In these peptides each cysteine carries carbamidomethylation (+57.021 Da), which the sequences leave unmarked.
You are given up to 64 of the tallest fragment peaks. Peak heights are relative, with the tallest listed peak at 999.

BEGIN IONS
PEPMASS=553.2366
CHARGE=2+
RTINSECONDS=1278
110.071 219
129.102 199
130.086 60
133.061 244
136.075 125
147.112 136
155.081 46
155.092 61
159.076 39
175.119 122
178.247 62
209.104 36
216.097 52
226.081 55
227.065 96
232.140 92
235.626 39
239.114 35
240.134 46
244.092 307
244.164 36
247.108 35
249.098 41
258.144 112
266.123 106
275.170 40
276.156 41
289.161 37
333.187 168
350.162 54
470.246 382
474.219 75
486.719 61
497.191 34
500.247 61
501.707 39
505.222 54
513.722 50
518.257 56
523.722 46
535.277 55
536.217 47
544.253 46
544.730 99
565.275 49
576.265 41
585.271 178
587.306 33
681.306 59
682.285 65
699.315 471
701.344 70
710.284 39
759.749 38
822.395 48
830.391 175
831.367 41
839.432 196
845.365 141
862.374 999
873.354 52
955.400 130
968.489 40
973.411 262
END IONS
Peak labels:
862.374,y(7)
699.315,y(6)
470.246,y(4)
244.092,b(2)
973.411,y(8)-NH3
110.071,imm(H)
585.271,y(5)
333.187,y(3)
136.075,imm(Y)
175.119,y(1)
227.065,b(2)-NH3
232.140,y(2)
682.285,y(6)-NH3
486.719,y(8)-H2O 2+
681.306,y(6)-H2O
226.081,b(2)-H2O
350.162,y(6) 2+
216.097,a(2)
159.076,internal TG
235.626,y(4) 2+
239.114,internal HT
Proposed sequence: DQYNDHTGR
Chance of being right: 99%
Competing matches: none close
Modifications: none; Calculated mass: 1104.4584 Da; Matched intensity: 56%; Bonds covered: 7 of 8; Neutral mass: 1104.459 Da; Residues the ladder does not order: D1-Q2

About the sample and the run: Digested with trypsin. For these measurements the instrument was Orbitrap Fusion Lumos.